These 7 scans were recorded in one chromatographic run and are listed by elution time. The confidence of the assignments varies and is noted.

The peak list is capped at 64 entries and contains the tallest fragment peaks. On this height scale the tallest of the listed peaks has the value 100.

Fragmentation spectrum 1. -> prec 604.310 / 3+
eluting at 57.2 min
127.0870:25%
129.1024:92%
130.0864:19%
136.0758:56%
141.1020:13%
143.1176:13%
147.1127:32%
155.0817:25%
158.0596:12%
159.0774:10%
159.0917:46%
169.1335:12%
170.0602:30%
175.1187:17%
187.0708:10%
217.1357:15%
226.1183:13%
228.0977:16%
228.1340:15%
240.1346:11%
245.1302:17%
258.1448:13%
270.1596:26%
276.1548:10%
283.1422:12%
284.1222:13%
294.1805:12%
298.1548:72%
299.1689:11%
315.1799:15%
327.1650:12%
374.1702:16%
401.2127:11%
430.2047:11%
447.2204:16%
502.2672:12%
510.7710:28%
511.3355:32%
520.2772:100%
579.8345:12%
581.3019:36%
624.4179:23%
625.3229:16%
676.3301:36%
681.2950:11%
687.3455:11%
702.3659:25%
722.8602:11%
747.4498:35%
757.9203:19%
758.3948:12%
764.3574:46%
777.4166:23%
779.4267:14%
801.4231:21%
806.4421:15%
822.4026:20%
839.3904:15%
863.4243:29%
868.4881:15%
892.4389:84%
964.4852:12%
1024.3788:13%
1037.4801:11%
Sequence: LRQLIEDTYTQNGEK as its M+3 isotope (confidence 0.90)
Bonds covered: 8 of 14
Labelled peaks:
127.0870:25% (b(2)-NH3^2)
129.1024:92% (y(1)-H2O)
130.0864:19% (y(1)-NH3)
136.0758:56% (Y immonium)
141.1020:13% (?)
143.1176:13% (?)
147.1127:32% (y(1))
155.0817:25% (?)
158.0596:12% (?)
159.0774:10% (?)
159.0917:46% (?)
169.1335:12% (?)
170.0602:30% (?)
175.1187:17% (?)
187.0708:10% (?)
217.1357:15% (?)
226.1183:13% (?)
228.0977:16% (?)
228.1340:15% (?)
240.1346:11% (?)
245.1302:17% (?)
258.1448:13% (y(2)-H2O)
270.1596:26% (?)
276.1548:10% (y(2))
283.1422:12% (?)
284.1222:13% (?)
294.1805:12% (?)
298.1548:72% (?)
299.1689:11% (?)
315.1799:15% (?)
327.1650:12% (?)
374.1702:16% (?)
401.2127:11% (?)
430.2047:11% (?)
447.2204:16% (y(4))
502.2672:12% (?)
510.7710:28% (?)
511.3355:32% (b(4))
520.2772:100% (?)
579.8345:12% (?)
581.3019:36% (?)
624.4179:23% (b(5))
625.3229:16% (?)
676.3301:36% (y(6))
681.2950:11% (?)
687.3455:11% (?)
702.3659:25% (?)
722.8602:11% (?)
747.4498:35% (?)
757.9203:19% (?)
758.3948:12% (?)
764.3574:46% (?)
777.4166:23% (?)
779.4267:14% (?)
801.4231:21% (?)
806.4421:15% (?)
822.4026:20% (b(14)-H2O^2)
839.3904:15% (y(7))
863.4243:29% (?)
868.4881:15% (b(7))
892.4389:84% (?)
964.4852:12% (?)
1024.3788:13% (?)
1037.4801:11% (?)

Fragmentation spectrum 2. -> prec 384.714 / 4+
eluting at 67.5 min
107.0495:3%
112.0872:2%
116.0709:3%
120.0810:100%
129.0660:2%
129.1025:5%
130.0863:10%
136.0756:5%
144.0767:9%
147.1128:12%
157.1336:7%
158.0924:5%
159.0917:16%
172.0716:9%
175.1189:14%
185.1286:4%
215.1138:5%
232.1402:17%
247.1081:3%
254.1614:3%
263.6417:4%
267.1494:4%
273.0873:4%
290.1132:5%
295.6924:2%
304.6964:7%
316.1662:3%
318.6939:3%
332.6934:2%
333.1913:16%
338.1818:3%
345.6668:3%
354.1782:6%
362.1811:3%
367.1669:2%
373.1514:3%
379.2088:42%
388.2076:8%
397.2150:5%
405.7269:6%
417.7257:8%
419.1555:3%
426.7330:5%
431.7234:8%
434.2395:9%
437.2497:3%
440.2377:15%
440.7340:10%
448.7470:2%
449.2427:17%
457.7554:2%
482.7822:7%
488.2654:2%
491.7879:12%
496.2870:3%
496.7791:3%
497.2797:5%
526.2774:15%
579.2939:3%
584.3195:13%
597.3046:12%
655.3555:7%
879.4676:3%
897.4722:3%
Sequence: RPEIK[+57.0215]ESIFFGR (confidence 0.55); else RPEIKE[+57.0215]SIFFGR (confidence 0.15)
Localization is not certain.
Labelled peaks (first sequence):
107.0495:3% (?)
112.0872:2% (R-NH3 immonium)
116.0709:3% (?)
120.0810:100% (F immonium)
129.0660:2% (?)
129.1025:5% (?)
130.0863:10% (?)
136.0756:5% (?)
144.0767:9% (?)
147.1128:12% (?)
157.1336:7% (?)
158.0924:5% (y(1)-NH3)
159.0917:16% (?)
172.0716:9% (?)
175.1189:14% (y(1))
185.1286:4% (?)
215.1138:5% (y(2)-NH3)
232.1402:17% (y(2))
247.1081:3% (?)
254.1614:3% (b(2))
263.6417:4% (y(4)^2)
267.1494:4% (?)
273.0873:4% (?)
290.1132:5% (?)
295.6924:2% (?)
304.6964:7% (?)
316.1662:3% (?)
318.6939:3% (?)
332.6934:2% (b(5)-NH3^2)
333.1913:16% (?)
338.1818:3% (?)
345.6668:3% (?)
354.1782:6% (?)
362.1811:3% (y(3)-NH3)
367.1669:2% (?)
373.1514:3% (?)
379.2088:42% (y(3))
388.2076:8% (?)
397.2150:5% (b(6)-NH3^2)
405.7269:6% (b(6)^2)
417.7257:8% (?)
419.1555:3% (?)
426.7330:5% (?)
431.7234:8% (?)
434.2395:9% (?)
437.2497:3% (?)
440.2377:15% (b(7)-H2O^2)
440.7340:10% (b(7)-NH3^2)
448.7470:2% (?)
449.2427:17% (b(7)^2)
457.7554:2% (?)
482.7822:7% (?)
488.2654:2% (?)
491.7879:12% (?)
496.2870:3% (b(4))
496.7791:3% (b(8)-H2O^2)
497.2797:5% (?)
526.2774:15% (y(4))
579.2939:3% (?)
584.3195:13% (?)
597.3046:12% (?)
655.3555:7% (?)
879.4676:3% (b(7)-H2O)
897.4722:3% (b(7))

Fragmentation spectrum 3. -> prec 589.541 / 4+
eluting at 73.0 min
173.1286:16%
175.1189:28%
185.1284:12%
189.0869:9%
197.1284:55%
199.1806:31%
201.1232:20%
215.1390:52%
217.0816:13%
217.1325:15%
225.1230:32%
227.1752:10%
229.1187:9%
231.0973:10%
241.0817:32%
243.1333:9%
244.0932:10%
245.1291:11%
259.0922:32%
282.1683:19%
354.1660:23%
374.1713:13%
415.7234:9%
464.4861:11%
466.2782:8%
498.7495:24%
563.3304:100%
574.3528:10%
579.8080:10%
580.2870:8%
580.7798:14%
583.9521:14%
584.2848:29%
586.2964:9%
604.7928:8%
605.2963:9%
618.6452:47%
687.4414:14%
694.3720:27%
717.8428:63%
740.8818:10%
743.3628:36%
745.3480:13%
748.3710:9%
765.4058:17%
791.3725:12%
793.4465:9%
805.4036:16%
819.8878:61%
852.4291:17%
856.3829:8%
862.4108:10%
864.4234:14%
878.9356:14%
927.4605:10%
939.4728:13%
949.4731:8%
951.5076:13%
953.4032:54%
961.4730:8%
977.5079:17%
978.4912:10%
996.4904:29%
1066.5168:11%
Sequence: EIEEPFEKDQIGSSAMPYKR as its M+1 isotope (confidence 0.99)
Bonds covered: 13 of 19
Labelled peaks:
173.1286:16% (?)
175.1189:28% (y(1))
185.1284:12% (?)
189.0869:9% (?)
197.1284:55% (?)
199.1806:31% (?)
201.1232:20% (?)
215.1390:52% (a(2))
217.0816:13% (?)
217.1325:15% (internal-PF-CO)
225.1230:32% (b(2)-H2O)
227.1752:10% (?)
229.1187:9% (?)
231.0973:10% (internal-EE-CO)
241.0817:32% (internal-EE-H2O)
243.1333:9% (b(2))
244.0932:10% (internal-DQ)
245.1291:11% (internal-PF)
259.0922:32% (internal-EE)
282.1683:19% (y(4)^2)
354.1660:23% (b(3)-H2O)
374.1713:13% (internal-EPF)
415.7234:9% (?)
464.4861:11% (?)
466.2782:8% (y(3))
498.7495:24% (y(9)^2)
563.3304:100% (y(4))
574.3528:10% (?)
579.8080:10% (?)
580.2870:8% (?)
580.7798:14% (?)
583.9521:14% (?)
584.2848:29% (?)
586.2964:9% (y(15)^3)
604.7928:8% (?)
605.2963:9% (?)
618.6452:47% (y(16)^3)
687.4414:14% (?)
694.3720:27% (y(5))
717.8428:63% (?)
740.8818:10% (y(13)^2)
743.3628:36% (?)
745.3480:13% (b(6))
748.3710:9% (y(6)-NH3)
765.4058:17% (y(6))
791.3725:12% (?)
793.4465:9% (?)
805.4036:16% (y(14)^2)
819.8878:61% (?)
852.4291:17% (y(7))
856.3829:8% (b(7)-H2O)
862.4108:10% (?)
864.4234:14% (?)
878.9356:14% (y(15)^2)
927.4605:10% (y(16)^2)
939.4728:13% (y(8))
949.4731:8% (?)
951.5076:13% (?)
953.4032:54% (?)
961.4730:8% (?)
977.5079:17% (?)
978.4912:10% (y(9)-H2O)
996.4904:29% (y(9))
1066.5168:11% (?)

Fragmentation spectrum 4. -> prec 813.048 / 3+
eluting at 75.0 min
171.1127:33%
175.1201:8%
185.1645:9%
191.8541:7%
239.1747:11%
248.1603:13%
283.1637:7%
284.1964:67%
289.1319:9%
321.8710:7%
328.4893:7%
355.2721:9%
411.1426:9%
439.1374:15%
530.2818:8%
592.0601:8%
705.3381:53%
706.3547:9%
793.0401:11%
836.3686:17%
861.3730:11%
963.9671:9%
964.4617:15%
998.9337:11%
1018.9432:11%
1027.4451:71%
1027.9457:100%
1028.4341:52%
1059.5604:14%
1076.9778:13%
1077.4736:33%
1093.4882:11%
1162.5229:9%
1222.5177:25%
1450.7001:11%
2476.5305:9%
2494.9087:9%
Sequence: IGLVGGSDQC[+57.0215]KVEEQMGGEDVTK as its M+1 isotope (confidence 0.85)
Bonds covered: 8 of 22
Labelled peaks:
171.1127:33% (b(2))
175.1201:8% (?)
185.1645:9% (?)
191.8541:7% (?)
239.1747:11% (?)
248.1603:13% (y(2))
283.1637:7% (?)
284.1964:67% (b(3))
289.1319:9% (internal-C[+57.0215]K)
321.8710:7% (?)
328.4893:7% (?)
355.2721:9% (?)
411.1426:9% (?)
439.1374:15% (?)
530.2818:8% (?)
592.0601:8% (?)
705.3381:53% (y(7))
706.3547:9% (?)
793.0401:11% (?)
836.3686:17% (?)
861.3730:11% (?)
963.9671:9% (?)
964.4617:15% (?)
998.9337:11% (y(18)^2)
1018.9432:11% (?)
1027.4451:71% (y(19)^2)
1027.9457:100% (y(19)^2 isotope)
1028.4341:52% (?)
1059.5604:14% (?)
1076.9778:13% (y(20)^2)
1077.4736:33% (y(20)^2 isotope)
1093.4882:11% (y(10))
1162.5229:9% (?)
1222.5177:25% (y(11))
1450.7001:11% (?)
2476.5305:9% (?)
2494.9087:9% (?)

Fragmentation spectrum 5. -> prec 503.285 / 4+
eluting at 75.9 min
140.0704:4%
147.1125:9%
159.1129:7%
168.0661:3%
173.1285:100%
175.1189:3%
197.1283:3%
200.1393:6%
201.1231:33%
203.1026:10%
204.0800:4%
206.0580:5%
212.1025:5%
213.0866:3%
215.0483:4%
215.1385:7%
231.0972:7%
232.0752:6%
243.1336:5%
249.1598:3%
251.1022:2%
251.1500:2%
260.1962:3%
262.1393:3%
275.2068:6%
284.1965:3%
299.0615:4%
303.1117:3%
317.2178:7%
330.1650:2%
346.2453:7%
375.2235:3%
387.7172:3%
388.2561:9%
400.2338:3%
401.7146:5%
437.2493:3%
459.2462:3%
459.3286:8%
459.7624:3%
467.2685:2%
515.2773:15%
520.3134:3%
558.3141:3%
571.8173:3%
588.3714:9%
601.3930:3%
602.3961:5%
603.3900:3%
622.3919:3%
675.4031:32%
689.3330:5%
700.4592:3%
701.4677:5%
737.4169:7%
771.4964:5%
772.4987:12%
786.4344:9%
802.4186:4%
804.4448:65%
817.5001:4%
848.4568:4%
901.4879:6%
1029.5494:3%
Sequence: TEIHAHLVQLQDYLAKK as its M+3 isotope (confidence 0.99)
Bonds covered: 12 of 16
Labelled peaks:
140.0704:4% (?)
147.1125:9% (y(1))
159.1129:7% (?)
168.0661:3% (?)
173.1285:100% (?)
175.1189:3% (?)
197.1283:3% (?)
200.1393:6% (?)
201.1231:33% (?)
203.1026:10% (a(2))
204.0800:4% (?)
206.0580:5% (?)
212.1025:5% (?)
213.0866:3% (b(2)-H2O)
215.0483:4% (?)
215.1385:7% (?)
231.0972:7% (b(2))
232.0752:6% (?)
243.1336:5% (?)
249.1598:3% (?)
251.1022:2% (?)
251.1500:2% (?)
260.1962:3% (?)
262.1393:3% (?)
275.2068:6% (y(2))
284.1965:3% (?)
299.0615:4% (?)
303.1117:3% (?)
317.2178:7% (?)
330.1650:2% (?)
346.2453:7% (y(3))
375.2235:3% (?)
387.7172:3% (?)
388.2561:9% (?)
400.2338:3% (?)
401.7146:5% (b(7)^2)
437.2493:3% (?)
459.2462:3% (internal-IHAH)
459.3286:8% (y(4))
459.7624:3% (?)
467.2685:2% (?)
515.2773:15% (b(9)^2)
520.3134:3% (?)
558.3141:3% (?)
571.8173:3% (b(10)^2)
588.3714:9% (?)
601.3930:3% (?)
602.3961:5% (?)
603.3900:3% (?)
622.3919:3% (y(5))
675.4031:32% (?)
689.3330:5% (b(6))
700.4592:3% (?)
701.4677:5% (?)
737.4169:7% (y(6))
771.4964:5% (?)
772.4987:12% (?)
786.4344:9% (?)
802.4186:4% (b(7))
804.4448:65% (?)
817.5001:4% (?)
848.4568:4% (y(7)-NH3)
901.4879:6% (b(8))
1029.5494:3% (b(9))

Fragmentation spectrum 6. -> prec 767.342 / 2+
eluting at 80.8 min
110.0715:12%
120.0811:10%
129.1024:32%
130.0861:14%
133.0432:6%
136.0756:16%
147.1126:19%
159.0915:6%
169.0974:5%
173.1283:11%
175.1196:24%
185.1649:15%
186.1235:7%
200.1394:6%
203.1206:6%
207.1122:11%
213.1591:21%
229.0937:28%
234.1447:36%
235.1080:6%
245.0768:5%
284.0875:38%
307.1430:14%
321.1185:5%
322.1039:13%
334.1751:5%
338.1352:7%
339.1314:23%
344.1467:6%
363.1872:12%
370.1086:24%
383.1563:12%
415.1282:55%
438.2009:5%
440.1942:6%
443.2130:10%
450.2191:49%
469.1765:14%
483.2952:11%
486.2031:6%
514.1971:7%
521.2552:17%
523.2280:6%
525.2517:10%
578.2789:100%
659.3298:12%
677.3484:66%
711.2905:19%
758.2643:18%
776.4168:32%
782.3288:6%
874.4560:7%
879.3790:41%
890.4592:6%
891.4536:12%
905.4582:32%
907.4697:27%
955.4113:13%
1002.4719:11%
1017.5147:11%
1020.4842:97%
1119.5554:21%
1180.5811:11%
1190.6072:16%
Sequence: N[-17.0265]GEMVDEVVGASESK (confidence 0.70)
Labelled peaks:
110.0715:12% (?)
120.0811:10% (?)
129.1024:32% (y(1)-H2O)
130.0861:14% (y(1)-NH3)
133.0432:6% (?)
136.0756:16% (?)
147.1126:19% (y(1))
159.0915:6% (?)
169.0974:5% (?)
173.1283:11% (?)
175.1196:24% (?)
185.1649:15% (?)
186.1235:7% (?)
200.1394:6% (?)
203.1206:6% (?)
207.1122:11% (?)
213.1591:21% (?)
229.0937:28% (?)
234.1447:36% (y(2))
235.1080:6% (?)
245.0768:5% (internal-DE)
284.0875:38% (b(3))
307.1430:14% (?)
321.1185:5% (?)
322.1039:13% (?)
334.1751:5% (?)
338.1352:7% (?)
339.1314:23% (?)
344.1467:6% (internal-VDE)
363.1872:12% (y(3))
370.1086:24% (?)
383.1563:12% (?)
415.1282:55% (b(4))
438.2009:5% (?)
440.1942:6% (?)
443.2130:10% (internal-VDEV)
450.2191:49% (y(4))
469.1765:14% (?)
483.2952:11% (?)
486.2031:6% (a(5))
514.1971:7% (b(5))
521.2552:17% (y(5))
523.2280:6% (?)
525.2517:10% (?)
578.2789:100% (y(6))
659.3298:12% (y(7)-H2O)
677.3484:66% (y(7))
711.2905:19% (?)
758.2643:18% (b(7))
776.4168:32% (y(8))
782.3288:6% (?)
874.4560:7% (?)
879.3790:41% (?)
890.4592:6% (?)
891.4536:12% (?)
905.4582:32% (y(9))
907.4697:27% (?)
955.4113:13% (?)
1002.4719:11% (y(10)-H2O)
1017.5147:11% (?)
1020.4842:97% (y(10))
1119.5554:21% (y(11))
1180.5811:11% (?)
1190.6072:16% (?)

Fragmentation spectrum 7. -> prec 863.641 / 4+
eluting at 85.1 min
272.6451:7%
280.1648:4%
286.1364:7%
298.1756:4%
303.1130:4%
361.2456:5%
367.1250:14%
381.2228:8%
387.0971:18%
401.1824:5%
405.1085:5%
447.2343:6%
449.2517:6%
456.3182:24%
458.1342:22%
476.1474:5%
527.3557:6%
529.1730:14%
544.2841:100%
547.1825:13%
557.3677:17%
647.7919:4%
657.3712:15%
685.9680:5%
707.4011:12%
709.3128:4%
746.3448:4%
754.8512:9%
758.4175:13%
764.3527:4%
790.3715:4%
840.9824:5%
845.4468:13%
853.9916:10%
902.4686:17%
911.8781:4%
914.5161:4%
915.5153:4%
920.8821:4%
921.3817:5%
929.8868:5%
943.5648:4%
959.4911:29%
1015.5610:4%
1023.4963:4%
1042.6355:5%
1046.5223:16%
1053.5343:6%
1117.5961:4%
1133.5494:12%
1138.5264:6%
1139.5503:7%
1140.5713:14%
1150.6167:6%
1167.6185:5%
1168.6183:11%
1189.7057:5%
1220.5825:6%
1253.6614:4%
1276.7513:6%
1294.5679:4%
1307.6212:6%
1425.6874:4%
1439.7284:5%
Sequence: EDC[+57.0215]AAPLGMTDHSIADSSITASSSSGGSTLPSQGR as its M+1 isotope (confidence 0.90)
Bonds covered: 15 of 34
Labelled peaks:
272.6451:7% (y(5)^2)
280.1648:4% (internal-LPS-H2O)
286.1364:7% (?)
298.1756:4% (internal-LPS)
303.1130:4% (internal-C[+57.0215]AA)
361.2456:5% (?)
367.1250:14% (?)
381.2228:8% (?)
387.0971:18% (b(3)-H2O)
401.1824:5% (?)
405.1085:5% (b(3))
447.2343:6% (y(4))
449.2517:6% (?)
456.3182:24% (?)
458.1342:22% (b(4)-H2O)
476.1474:5% (b(4))
527.3557:6% (?)
529.1730:14% (b(5)-H2O)
544.2841:100% (y(5))
547.1825:13% (b(5))
557.3677:17% (?)
647.7919:4% (?)
657.3712:15% (y(6))
685.9680:5% (?)
707.4011:12% (?)
709.3128:4% (?)
746.3448:4% (?)
754.8512:9% (?)
758.4175:13% (y(7))
764.3527:4% (?)
790.3715:4% (?)
840.9824:5% (?)
845.4468:13% (y(8))
853.9916:10% (?)
902.4686:17% (y(9))
911.8781:4% (?)
914.5161:4% (?)
915.5153:4% (?)
920.8821:4% (b(18)-H2O^2)
921.3817:5% (b(18)-H2O^2 isotope)
929.8868:5% (b(18)^2)
943.5648:4% (?)
959.4911:29% (y(10))
1015.5610:4% (?)
1023.4963:4% (?)
1042.6355:5% (?)
1046.5223:16% (y(11))
1053.5343:6% (?)
1117.5961:4% (?)
1133.5494:12% (y(12))
1138.5264:6% (?)
1139.5503:7% (?)
1140.5713:14% (?)
1150.6167:6% (?)
1167.6185:5% (?)
1168.6183:11% (?)
1189.7057:5% (?)
1220.5825:6% (y(13))
1253.6614:4% (?)
1276.7513:6% (?)
1294.5679:4% (?)
1307.6212:6% (y(14))
1425.6874:4% (?)
1439.7284:5% (?)

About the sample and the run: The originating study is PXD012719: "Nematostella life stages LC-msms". The analysed material came from Nematostella vectensis. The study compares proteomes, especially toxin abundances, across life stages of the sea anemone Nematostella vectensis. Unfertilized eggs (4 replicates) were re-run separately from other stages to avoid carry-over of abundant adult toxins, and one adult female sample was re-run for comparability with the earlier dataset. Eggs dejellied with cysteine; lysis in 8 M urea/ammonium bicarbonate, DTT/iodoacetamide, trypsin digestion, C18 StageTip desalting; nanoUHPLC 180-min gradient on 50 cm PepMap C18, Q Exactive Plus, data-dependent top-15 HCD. Protein cleavage by trypsin. For these spectra the fragmentation method was HCD.